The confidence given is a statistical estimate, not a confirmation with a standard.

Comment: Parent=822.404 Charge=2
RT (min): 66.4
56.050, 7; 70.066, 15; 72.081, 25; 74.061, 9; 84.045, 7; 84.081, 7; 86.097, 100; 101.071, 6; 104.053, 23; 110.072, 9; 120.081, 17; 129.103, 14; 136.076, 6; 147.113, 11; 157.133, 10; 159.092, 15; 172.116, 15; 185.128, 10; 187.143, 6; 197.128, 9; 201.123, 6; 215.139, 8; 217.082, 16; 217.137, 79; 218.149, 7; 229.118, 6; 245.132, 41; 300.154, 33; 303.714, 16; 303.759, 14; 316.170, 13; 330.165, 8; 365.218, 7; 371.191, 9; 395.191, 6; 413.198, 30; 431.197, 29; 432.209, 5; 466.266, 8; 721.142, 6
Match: MLADLAVSDFDTFAK [99%]
Modifications: none; Calculated monoisotopic mass: 1642.7913 Da; Share of listed intensity explained: 72%; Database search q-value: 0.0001; Protein: Large ribosomal subunit protein bL20 (rplT, A0A3F3H048); Precursor neutral mass: 1642.793 Da
Assignments: 72.08 is imm(V); 74.06 is imm(T); 84.08 is imm(K-NH3); 86.10 is imm(L/I); 104.05 is imm(M); 120.08 is imm(F); 129.10 is y1-H2O; 147.11 is y1; 157.13 is internal-LA-CO; 185.13 is internal-LA; 201.12 is y2-NH3; 217.08 is internal-DT; 217.14 is a2; 218.15 is y2; 229.12 is internal-DL; 245.13 is b2; 300.15 is internal-LAD; 316.17 is b3; 365.22 is y3; 371.19 is internal-ADLA; 431.20 is b4; 466.27 is y4

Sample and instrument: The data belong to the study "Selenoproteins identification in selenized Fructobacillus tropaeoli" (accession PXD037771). Organism of origin: Fructobacillus tropaeoli. Sample conditions: strain: CRL 2034; material: cell-free extract; medium: MRSf; time: 24 h growth; extract: size-exclusion chromatography selenium peak fraction, trypsin digest. Peptides were generated by digestion with trypsin. Recorded with HCD fragmentation (instrument: Q Exactive HF).